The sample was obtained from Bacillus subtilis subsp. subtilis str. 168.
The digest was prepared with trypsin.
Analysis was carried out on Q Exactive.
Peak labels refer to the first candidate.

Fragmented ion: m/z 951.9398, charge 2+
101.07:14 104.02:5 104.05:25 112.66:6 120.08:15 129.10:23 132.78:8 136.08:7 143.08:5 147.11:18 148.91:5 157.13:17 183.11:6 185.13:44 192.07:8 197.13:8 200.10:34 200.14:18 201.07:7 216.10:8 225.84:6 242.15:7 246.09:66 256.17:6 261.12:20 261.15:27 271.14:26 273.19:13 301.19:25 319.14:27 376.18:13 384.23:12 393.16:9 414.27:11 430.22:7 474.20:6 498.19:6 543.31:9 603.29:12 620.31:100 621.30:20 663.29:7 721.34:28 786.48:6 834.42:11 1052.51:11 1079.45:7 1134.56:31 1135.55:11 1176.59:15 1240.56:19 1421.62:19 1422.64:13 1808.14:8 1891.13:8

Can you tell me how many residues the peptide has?
Residue count: 17.

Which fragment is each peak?
104.05 M immonium; 120.08 F immonium; 129.10 y1-H2O+; 147.11 y1+; 246.09 b2+; 261.15 y2+; 271.14 GNV internal; 319.14 NFG internal; 376.18 y3+; 393.16 b3+; 474.20 PFDN internal; 620.31 y5+; 663.29 b6+; 721.34 y6+; 1052.51 y9+; 1135.55 y10-H2O+; 1176.59 y11-CH4SO+

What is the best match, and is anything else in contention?
MNFGNVSTAM(+15.99)ITPFDNK
Posterior probability: 0.99